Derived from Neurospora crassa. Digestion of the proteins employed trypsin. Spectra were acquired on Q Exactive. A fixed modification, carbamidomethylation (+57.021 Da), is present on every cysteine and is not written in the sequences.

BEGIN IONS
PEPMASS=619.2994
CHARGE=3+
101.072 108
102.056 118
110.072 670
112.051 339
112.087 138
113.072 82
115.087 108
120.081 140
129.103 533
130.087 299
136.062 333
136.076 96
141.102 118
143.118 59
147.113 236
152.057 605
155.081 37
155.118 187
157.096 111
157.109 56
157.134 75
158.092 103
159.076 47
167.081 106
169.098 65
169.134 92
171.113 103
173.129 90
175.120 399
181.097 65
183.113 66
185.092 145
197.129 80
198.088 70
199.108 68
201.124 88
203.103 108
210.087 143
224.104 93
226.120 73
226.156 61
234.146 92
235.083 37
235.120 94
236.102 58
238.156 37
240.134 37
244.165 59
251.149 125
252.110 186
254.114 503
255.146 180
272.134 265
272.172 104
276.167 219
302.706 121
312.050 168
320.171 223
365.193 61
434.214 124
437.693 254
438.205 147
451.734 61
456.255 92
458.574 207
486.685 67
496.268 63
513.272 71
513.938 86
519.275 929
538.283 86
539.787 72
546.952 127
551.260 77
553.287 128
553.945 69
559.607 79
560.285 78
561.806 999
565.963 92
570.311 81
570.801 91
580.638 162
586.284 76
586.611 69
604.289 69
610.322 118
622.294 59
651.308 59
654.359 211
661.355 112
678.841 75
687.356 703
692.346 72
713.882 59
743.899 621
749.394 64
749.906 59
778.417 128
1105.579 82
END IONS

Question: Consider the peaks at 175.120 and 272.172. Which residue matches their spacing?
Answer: Difference 97.052, in line with proline (P) (residue mass 97.053).

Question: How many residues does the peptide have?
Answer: A total of 16 residues.

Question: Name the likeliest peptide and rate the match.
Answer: TTS(ph)IHNPQSRPTPSPR
ID confidence: probable, 95%

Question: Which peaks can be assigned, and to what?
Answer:
561.806 y10^2+
687.356 y12^2+
110.072 immonium H
743.899 y13^2+
175.120 y1
654.359 y6
255.146 y2-NH3
185.092 b2-H2O
112.087 immonium R-NH3
778.417 y14-H3PO4^2+
553.287 y10-NH3^2+
101.072 immonium Q
203.103 b2
272.172 y2
158.092 y1-NH3
456.255 y4
1105.579 y10-NH3
678.841 y12-NH3^2+
496.268 y13^3+
365.193 int. IHN
157.109 y1-H2O